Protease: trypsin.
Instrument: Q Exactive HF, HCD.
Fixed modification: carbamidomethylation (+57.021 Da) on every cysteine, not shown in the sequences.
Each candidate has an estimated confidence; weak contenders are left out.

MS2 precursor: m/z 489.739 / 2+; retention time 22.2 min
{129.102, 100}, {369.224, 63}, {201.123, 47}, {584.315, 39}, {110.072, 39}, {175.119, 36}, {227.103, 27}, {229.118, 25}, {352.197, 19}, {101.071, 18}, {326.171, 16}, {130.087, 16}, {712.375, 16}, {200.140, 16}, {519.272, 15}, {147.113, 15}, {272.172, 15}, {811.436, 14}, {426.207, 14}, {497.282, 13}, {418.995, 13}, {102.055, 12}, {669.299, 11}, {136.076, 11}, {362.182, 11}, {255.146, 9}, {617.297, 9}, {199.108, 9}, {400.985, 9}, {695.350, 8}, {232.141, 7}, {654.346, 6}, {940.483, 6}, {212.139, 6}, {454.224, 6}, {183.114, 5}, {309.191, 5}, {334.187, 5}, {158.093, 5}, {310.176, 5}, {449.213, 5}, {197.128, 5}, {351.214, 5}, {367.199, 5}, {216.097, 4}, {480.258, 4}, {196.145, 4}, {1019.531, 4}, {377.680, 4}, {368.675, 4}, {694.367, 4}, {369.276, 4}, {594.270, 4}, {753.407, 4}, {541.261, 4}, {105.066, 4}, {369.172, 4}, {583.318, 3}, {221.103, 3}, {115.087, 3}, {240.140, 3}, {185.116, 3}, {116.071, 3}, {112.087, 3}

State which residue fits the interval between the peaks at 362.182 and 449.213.
Spacing 87.031 -> serine (S), residue mass 87.032.

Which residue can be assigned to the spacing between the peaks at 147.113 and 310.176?
It works out to 163.063, which fits tyrosine (Y) (residue mass 163.063).

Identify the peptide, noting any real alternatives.
[-17.0265]-QLHSYGYK - 99%

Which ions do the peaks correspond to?
101.071 immonium Q | 110.072 immonium H | 129.102 y1-H2O | 130.087 y1-NH3 | 136.076 immonium Y | 147.113 y1 | 197.128 a2 | 310.176 y2 | 334.187 a3 | 362.182 b3 | 367.199 y3 | 368.675 y6-H2O^2+ | 377.680 y6^2+ | 449.213 b4 | 594.270 b5-H2O | 617.297 y5 | 669.299 b6